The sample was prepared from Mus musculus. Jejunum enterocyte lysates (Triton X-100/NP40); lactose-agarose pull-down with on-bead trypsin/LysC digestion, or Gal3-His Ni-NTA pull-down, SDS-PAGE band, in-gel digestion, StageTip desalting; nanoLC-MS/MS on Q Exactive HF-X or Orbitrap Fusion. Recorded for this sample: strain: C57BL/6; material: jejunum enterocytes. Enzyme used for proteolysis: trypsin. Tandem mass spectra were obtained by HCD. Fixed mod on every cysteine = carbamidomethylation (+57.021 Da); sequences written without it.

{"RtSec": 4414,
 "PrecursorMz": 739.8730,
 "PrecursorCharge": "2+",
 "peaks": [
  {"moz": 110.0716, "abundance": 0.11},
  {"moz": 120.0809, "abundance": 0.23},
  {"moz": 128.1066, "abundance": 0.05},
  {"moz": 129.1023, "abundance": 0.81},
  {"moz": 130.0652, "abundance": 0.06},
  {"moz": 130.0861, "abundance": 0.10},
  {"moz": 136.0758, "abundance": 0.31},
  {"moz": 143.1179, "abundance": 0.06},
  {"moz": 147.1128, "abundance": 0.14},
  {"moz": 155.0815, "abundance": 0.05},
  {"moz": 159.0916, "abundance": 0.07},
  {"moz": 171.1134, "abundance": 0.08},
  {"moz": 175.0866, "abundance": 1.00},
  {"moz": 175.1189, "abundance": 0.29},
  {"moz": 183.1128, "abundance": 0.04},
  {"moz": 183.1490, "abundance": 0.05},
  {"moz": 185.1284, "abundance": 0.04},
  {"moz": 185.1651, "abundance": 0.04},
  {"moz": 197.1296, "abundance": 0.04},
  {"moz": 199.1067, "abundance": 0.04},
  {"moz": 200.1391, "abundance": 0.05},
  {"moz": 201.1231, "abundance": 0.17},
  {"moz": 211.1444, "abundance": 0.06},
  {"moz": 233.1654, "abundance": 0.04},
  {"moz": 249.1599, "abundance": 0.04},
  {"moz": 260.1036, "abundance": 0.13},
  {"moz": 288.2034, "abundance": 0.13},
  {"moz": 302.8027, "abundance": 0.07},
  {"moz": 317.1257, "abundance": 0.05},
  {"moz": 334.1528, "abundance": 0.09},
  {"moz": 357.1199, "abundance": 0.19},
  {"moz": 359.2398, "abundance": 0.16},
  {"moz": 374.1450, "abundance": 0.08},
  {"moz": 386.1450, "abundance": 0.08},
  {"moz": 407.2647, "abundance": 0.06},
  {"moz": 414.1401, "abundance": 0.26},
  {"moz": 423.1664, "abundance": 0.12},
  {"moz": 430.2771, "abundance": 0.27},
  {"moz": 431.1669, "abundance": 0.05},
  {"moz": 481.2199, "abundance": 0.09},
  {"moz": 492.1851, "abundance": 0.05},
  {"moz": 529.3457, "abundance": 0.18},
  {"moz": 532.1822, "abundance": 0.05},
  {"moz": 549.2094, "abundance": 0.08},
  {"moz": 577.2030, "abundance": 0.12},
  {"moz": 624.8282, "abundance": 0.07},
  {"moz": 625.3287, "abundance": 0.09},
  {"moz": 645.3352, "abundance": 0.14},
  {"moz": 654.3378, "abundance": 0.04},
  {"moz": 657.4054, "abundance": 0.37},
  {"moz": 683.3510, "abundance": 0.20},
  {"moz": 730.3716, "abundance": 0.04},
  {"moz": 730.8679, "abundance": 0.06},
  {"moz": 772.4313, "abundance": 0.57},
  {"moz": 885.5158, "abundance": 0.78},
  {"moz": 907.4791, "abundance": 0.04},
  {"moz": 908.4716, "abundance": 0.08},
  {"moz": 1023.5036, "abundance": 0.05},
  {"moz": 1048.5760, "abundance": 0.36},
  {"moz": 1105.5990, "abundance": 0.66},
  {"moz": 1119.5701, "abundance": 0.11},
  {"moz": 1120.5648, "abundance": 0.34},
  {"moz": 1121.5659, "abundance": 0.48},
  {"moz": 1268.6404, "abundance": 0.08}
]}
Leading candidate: GNW(ox)GYLDQVAALR
ID confidence: 0.85
Could also be: something unlisted, 0.15
Modified residues: oxidation on W3
Calculated monoisotopic mass: 1477.7314 Da
Mass error: +0.0 ppm
Neutral mass: 1477.731 Da
Ion assignments:
* 885.5158 = y8
* 1105.5990 = y10
* 772.4313 = y7
* 657.4054 = y6
* 1048.5760 = y9
* 136.0758 = imm Y
* 175.1189 = y1
* 430.2771 = y4
* 414.1401 = b4-NH3
* 357.1199 = b3-NH3
* 529.3457 = y5
* 359.2398 = y3
* 645.3352 = y11-H2O^2
* 260.1036 = int. W(ox)G
* 288.2034 = y2
* 423.1664 = int. W(ox)GY
* 577.2030 = b5-NH3
* 374.1450 = b3
* 171.1134 = int. VA
* 159.0916 = imm W
* 143.1179 = int. VA-CO
* 730.8679 = precursor-H2O^2
* 431.1669 = b4
* 317.1257 = int. NW(ox)
* 185.1284 = int. AL
* 654.3378 = y11^2